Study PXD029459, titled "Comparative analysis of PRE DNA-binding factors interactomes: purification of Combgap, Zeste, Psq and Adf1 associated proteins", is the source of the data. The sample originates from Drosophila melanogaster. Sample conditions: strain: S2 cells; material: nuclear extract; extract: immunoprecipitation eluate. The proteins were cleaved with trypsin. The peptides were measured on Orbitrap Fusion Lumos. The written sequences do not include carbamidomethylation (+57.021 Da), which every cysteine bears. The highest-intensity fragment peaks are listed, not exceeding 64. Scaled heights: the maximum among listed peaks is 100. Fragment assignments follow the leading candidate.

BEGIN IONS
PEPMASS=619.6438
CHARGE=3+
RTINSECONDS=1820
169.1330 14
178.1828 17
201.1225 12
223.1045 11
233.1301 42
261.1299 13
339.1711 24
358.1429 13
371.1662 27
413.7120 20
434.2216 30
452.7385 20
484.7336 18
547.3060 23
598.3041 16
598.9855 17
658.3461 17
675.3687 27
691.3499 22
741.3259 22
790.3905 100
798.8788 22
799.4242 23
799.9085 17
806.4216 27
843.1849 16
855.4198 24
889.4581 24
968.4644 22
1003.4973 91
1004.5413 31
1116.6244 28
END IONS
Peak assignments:
434.2216 y4
547.3060 y5 +I
675.3687 y6 +Q
790.3905 y7 +D
889.4581 y8 +V
1003.4973 y9 +N
691.3499 y12²⁺ +HQI
261.1299 b2 +M(ox)I
741.3259 b6
371.1662 b6²⁺
968.4644 b8 +IN
484.7336 b8²⁺
658.3461 y6-NH3
358.1429 b3-NH3
233.1301 a2
598.3041 precursor-CH4SO³⁺
201.1225 int IS
Proposed sequence: M(ox)INTHQINVDQISAEK
Confidence: near certain, 99%
Formula: C77H129N23O28S; Calculated mass: 1855.9098 Da; Mass error: -0.1 ppm; Bonds covered: 9 of 15; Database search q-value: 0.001; From protein: Regulatory protein zeste (z, P09956); Taxon: Drosophila melanogaster